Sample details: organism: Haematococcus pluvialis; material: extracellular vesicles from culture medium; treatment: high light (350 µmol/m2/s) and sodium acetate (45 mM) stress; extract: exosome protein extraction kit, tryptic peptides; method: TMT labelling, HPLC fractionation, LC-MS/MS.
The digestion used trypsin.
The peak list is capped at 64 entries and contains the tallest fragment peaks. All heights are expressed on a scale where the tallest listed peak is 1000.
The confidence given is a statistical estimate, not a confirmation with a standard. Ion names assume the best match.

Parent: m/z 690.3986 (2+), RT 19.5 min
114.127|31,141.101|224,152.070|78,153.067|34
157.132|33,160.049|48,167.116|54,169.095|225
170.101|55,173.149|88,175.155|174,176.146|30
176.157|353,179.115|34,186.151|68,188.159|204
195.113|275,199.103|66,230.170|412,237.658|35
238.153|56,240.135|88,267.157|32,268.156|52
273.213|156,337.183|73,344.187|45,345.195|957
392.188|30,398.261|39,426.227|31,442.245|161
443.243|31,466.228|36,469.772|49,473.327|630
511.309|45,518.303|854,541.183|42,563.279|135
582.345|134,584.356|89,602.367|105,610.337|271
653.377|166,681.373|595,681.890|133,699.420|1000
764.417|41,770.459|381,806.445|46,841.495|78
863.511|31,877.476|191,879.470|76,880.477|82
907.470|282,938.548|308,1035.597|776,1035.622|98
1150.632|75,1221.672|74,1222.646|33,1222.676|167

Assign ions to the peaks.
473.327 (y2+), 602.367 (y3+), 699.420 (y4+), 770.459 (y5+), 841.495 (y6+), 938.548 (y7+), 469.772 (y7++), 1035.597 (y8+), 518.303 (y8++), 345.195 (b1+), 442.245 (b2+), 610.337 (b4+), 681.373 (b5+), 907.470 (b7+), 584.356 (y3-H2O+), 511.309 (a3+), 582.345 (a4+), 653.377 (a5+), 879.470 (a7+), 681.890 (prec-NH3++), 141.101 (int PA-CO), 167.116 (int PP-CO), 169.095 (int PA), 195.113 (int PP), 240.135 (int PAA), 337.183 (int PPAA), 466.228 (int PAAPE), 563.279 (int PPAAPE), 230.170 (intact tag), 170.101 (int PA iso1), 880.477 (a7+ iso1)

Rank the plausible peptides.
- (+229.16)-DPPAAPEPK(+229.16), probability 99%

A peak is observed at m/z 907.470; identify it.
m/z 907.470 is due to b7+, that is, the first 7 residues (DPPAAPE), charge 1+.

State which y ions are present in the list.
y2, y3, y4, y5, y6, y7 and y8.

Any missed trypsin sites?
Zero.

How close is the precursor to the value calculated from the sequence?
-2.6 ppm, based on a calculated m/z of 690.4004.